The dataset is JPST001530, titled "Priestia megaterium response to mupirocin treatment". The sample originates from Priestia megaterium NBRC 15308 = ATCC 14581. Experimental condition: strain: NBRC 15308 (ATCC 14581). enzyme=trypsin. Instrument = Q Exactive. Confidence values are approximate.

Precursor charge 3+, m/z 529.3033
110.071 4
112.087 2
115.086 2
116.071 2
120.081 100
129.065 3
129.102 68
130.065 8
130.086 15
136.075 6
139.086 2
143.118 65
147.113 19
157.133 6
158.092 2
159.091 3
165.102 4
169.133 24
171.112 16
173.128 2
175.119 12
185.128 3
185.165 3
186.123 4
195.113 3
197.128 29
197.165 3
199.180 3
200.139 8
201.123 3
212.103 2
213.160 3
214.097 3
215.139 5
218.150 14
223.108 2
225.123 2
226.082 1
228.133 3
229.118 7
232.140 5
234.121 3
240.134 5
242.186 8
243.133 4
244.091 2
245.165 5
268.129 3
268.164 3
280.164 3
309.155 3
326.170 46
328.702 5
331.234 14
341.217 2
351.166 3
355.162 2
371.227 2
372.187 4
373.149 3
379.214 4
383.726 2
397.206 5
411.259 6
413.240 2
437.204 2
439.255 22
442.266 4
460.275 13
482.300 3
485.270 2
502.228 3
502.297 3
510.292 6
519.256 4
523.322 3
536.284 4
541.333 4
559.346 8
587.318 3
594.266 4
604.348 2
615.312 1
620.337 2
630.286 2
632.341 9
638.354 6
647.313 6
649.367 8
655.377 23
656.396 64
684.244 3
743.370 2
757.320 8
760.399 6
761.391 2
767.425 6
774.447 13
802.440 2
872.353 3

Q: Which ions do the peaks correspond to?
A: Imm-F = 120.081 | y1-H2O = 129.102 | a2 = 143.118 | y6 = 656.396 | internal PVE = 326.170 | internal PV = 197.128 | internal PV-CO = 169.133 | b6 = 655.377 | internal PVEI = 439.255 | y1 = 147.113 | b2 = 171.112 | y1-NH3 = 130.086 | y2 = 218.150 | y3 = 331.234 | y4 = 460.275 | a7 = 774.447 | internal IK = 242.186 | y2-H2O = 200.139 | y5 = 559.346 | internal VE = 229.118 | internal IA-CO = 157.133 | b6-NH3 = 638.354 | y7-NH3 = 767.425 | y13+++ = 510.292 | internal EI-CO = 215.139 | y6++ = 328.702 | internal KEN = 372.187 | y4-H2O = 442.266 | internal KENF = 519.256 | internal EI = 243.133 | b5 = 541.333 | y2-NH3 = 201.123 | internal IA = 185.128 | b5-H2O = 523.322 | internal IKEN = 485.270 | internal EN = 244.091 | internal IKE = 371.227 | y7-H2O++ = 383.726 | b7 = 802.440 | internal EI-H2O = 225.123 | internal VEIA = 413.240 | internal EN-H2O = 226.082

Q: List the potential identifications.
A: GLIKENFQPVEIAK
Confidence in the match: 0.99